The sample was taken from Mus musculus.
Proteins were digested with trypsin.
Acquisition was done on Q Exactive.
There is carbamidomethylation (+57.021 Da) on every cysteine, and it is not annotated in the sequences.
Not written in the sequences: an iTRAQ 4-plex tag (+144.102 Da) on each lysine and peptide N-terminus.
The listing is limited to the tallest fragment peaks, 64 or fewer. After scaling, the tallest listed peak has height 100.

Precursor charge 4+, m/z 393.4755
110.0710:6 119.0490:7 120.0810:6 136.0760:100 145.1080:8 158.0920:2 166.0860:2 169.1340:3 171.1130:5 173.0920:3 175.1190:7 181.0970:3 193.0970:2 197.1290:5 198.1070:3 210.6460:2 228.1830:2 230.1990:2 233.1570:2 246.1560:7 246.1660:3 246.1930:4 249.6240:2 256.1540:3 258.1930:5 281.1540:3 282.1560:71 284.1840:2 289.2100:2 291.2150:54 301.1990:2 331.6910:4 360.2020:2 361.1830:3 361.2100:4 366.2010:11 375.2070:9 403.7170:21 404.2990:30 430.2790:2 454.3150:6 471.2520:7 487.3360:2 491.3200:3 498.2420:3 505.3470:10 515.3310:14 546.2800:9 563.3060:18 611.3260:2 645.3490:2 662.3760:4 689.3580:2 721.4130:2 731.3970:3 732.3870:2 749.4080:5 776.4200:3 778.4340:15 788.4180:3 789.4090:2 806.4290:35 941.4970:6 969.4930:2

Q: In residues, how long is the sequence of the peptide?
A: Peptide length = 11 residues.

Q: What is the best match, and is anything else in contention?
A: RFDVSGYPTLK
ID confidence: very strong, 99%

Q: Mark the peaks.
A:
291.2150	y1
404.2990	y2
505.3470	y3
563.3060	b3
282.1560	b3++
662.3760	b4
331.6910	b4++
749.4080	b5
375.2070	b5++
806.4290	b6
403.7170	b6++
969.4930	b7
487.3360	y3-H2O
546.2800	b3-NH3
645.3490	b4-NH3
731.3970	b5-H2O
732.3870	b5-NH3
366.2010	b5-H2O++
788.4180	b6-H2O
789.4090	b6-NH3
721.4130	a5
778.4340	a6
941.4970	a7
120.0810	Imm-F
136.0760	Imm-Y
145.1080	intact tag

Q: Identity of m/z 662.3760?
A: The peak at m/z 662.3760 comes from b4, that is, the first 4 residues (RFDV), charge 1+.

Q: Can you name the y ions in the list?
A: y1, y2 and y3.

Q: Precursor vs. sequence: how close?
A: Taking 393.4762 as the calculated m/z, the error equals -1.9 ppm.

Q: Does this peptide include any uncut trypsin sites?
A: 1 in total, after R1.